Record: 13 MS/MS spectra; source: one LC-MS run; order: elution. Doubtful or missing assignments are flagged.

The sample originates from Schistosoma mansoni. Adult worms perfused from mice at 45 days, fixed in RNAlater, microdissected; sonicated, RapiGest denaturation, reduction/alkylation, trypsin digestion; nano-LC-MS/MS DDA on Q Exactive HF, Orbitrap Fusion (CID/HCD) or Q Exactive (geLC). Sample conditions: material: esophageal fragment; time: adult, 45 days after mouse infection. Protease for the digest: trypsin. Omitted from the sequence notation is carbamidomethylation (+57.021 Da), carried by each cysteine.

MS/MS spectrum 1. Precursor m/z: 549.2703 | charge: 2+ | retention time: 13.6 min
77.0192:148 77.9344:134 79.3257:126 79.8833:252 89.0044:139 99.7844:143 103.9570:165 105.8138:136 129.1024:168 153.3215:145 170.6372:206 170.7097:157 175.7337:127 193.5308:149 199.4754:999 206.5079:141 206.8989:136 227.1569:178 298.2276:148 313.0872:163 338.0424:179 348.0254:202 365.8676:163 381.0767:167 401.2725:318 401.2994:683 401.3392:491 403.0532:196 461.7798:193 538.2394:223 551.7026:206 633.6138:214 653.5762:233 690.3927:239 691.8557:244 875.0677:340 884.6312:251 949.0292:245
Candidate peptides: no confident match

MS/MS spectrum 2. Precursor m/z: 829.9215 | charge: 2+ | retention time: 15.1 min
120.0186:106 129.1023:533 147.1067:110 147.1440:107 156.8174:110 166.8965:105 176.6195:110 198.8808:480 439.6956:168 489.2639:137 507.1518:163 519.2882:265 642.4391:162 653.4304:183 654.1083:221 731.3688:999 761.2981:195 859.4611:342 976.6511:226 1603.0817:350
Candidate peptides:
1. QLDDAEKKPDSERK (confidence 0.60)
2. anything else (confidence 0.40)
Fragment matches:
129.1023: y(1)-18
519.2882: y(4)
731.3688: y(6)
859.4611: y(7)

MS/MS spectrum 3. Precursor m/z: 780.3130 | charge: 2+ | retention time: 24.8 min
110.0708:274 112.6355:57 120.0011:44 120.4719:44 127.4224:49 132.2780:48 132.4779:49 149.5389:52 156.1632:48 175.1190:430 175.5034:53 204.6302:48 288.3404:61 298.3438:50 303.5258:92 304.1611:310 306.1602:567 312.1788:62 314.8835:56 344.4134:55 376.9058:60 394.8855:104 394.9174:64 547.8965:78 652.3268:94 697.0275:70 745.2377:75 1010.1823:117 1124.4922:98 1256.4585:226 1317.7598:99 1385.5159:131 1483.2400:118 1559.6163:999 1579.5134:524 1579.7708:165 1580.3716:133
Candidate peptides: unidentified

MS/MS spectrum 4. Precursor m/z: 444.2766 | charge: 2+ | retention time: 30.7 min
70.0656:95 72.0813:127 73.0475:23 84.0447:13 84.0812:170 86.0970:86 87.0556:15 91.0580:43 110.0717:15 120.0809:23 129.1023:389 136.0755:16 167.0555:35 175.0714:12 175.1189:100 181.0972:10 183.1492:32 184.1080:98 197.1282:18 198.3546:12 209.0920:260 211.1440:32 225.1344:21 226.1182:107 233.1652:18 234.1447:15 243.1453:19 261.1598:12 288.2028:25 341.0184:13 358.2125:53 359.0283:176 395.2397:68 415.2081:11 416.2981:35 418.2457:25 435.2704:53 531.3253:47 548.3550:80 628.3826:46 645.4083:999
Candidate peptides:
1. NKPLFIR (confidence 0.90)
Fragment matches:
70.0656: imm P
84.0812: imm K-17
86.0970: imm L/I
87.0556: a(1)
120.0809: imm F
175.1189: y(1)
183.1492: internal PL-28
211.1440: internal PL
225.1344: b(2)-18
226.1182: b(2)-17
233.1652: internal LF-28
243.1453: b(2)
261.1598: internal LF
288.2028: y(2)
358.2125: internal PLF
418.2457: y(3)-17
435.2704: y(3)
531.3253: y(4)-17
548.3550: y(4)
628.3826: y(5)-17
645.4083: y(5)

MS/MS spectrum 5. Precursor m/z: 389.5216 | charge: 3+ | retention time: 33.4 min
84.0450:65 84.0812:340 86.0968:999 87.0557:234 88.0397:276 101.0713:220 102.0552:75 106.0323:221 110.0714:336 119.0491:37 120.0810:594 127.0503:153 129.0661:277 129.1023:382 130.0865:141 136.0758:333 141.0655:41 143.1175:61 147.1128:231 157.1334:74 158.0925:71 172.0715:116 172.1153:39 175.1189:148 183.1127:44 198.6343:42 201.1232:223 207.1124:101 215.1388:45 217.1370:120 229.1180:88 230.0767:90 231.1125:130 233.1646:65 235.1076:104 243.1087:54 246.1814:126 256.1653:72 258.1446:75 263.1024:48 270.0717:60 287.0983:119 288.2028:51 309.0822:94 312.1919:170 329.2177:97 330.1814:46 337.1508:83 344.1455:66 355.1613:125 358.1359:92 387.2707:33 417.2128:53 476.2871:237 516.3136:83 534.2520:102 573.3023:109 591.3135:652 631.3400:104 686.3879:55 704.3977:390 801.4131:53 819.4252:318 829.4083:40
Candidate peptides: not identified

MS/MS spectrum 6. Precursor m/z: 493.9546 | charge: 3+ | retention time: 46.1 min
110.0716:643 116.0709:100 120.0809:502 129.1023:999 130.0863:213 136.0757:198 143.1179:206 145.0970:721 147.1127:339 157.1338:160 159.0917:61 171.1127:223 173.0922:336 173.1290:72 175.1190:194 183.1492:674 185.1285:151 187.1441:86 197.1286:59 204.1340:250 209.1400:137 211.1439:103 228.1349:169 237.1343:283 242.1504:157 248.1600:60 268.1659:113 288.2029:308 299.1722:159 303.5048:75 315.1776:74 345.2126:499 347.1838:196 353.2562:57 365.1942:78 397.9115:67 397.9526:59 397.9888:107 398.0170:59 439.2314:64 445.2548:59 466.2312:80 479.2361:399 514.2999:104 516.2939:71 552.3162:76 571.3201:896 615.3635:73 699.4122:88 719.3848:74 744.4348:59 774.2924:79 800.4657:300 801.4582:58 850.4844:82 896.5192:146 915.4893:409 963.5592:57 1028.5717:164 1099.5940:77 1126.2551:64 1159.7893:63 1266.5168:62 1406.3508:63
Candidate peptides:
1. PIGIALDTKGPEIR (confidence 0.90)
Fragment matches:
175.1190: y(1)
183.1492: a(2)
211.1439: b(2)
242.1504: internal GIA
268.1659: b(3)
288.2029: y(2)
514.2999: y(4)
571.3201: y(5)
699.4122: y(6)
800.4657: y(7)
915.4893: y(8)
1028.5717: y(9)

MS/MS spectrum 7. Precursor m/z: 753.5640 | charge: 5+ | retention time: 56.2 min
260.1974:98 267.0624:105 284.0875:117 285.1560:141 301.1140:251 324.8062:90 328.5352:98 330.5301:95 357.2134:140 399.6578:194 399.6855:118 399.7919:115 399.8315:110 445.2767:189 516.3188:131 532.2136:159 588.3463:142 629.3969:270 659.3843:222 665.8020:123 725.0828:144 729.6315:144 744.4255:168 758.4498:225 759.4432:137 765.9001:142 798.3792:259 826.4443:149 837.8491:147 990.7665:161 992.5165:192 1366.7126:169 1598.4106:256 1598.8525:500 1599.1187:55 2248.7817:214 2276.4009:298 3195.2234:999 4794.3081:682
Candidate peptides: no confident match

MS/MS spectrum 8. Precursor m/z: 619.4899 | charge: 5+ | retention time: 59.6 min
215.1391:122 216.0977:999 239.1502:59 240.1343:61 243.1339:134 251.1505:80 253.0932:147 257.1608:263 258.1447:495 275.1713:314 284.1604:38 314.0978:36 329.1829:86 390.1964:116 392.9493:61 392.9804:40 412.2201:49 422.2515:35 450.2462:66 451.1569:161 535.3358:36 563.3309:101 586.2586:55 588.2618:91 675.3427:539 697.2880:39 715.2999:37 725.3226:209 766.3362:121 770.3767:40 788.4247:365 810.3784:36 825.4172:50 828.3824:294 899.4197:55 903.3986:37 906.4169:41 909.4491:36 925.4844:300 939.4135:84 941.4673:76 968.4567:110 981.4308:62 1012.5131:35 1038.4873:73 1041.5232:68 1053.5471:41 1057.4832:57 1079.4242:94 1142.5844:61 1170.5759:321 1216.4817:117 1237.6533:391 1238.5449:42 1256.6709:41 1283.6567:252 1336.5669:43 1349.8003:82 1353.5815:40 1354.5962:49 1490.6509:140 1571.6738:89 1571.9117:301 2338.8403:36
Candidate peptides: unknown

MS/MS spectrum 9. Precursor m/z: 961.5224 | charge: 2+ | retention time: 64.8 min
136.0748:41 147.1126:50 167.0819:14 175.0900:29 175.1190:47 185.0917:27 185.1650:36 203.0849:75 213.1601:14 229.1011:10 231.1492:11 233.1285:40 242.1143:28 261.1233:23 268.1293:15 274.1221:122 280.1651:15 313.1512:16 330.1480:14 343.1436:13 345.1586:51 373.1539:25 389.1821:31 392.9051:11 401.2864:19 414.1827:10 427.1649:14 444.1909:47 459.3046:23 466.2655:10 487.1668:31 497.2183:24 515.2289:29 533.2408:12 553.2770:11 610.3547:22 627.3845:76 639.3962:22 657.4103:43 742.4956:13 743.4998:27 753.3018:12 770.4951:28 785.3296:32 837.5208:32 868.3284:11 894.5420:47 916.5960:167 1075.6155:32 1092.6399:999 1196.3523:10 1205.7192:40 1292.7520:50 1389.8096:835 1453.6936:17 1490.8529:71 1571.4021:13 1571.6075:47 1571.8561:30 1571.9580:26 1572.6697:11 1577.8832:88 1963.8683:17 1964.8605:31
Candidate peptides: none found

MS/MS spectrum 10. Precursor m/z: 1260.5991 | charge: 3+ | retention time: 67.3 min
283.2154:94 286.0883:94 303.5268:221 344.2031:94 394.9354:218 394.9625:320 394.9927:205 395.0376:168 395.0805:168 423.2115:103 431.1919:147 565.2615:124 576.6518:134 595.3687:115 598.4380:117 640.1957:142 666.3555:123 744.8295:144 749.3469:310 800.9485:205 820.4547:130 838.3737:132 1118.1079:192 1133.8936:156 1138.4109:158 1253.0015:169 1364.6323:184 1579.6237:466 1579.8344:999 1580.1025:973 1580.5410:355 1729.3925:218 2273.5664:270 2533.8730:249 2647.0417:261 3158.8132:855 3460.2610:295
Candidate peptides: unassigned

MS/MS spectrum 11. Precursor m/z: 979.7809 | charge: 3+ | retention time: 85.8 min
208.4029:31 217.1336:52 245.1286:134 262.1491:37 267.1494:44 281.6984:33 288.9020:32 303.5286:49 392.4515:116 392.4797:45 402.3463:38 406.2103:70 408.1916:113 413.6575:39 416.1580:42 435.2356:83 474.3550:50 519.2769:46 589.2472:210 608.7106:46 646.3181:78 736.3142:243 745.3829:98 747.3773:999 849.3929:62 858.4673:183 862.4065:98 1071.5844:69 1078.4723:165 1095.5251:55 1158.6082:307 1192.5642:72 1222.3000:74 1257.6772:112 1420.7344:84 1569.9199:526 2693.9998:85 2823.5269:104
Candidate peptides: unknown
Seems to contain ions of: FFPFYVSNVLVGLDEGR, 2+, precursor 980.01. Ions: y(6) 646.3181, y(7) 745.3829, y(8) 858.4673, y(10) 1071.5844, y(11) 1158.6082, y(12) 1257.6772, y(13) 1420.7344

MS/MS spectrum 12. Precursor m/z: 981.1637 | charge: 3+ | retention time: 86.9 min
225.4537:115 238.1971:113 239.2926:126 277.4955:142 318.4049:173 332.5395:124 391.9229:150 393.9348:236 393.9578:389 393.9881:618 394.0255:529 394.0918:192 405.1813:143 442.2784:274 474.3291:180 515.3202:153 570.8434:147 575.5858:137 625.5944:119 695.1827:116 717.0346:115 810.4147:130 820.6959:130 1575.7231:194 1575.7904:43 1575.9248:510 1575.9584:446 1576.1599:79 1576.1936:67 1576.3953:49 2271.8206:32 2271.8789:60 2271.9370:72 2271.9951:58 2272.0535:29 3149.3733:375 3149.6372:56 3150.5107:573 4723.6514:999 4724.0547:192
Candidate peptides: no peptide assigned

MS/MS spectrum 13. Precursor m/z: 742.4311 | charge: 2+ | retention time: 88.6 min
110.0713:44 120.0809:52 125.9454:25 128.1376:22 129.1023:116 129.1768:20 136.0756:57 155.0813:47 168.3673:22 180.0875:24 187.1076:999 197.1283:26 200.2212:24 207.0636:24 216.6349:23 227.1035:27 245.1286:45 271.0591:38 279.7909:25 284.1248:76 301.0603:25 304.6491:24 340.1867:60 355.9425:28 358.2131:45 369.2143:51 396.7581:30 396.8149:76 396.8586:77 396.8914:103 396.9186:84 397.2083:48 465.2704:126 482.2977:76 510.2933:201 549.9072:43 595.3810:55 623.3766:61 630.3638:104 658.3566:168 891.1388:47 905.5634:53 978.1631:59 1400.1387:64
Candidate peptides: unassigned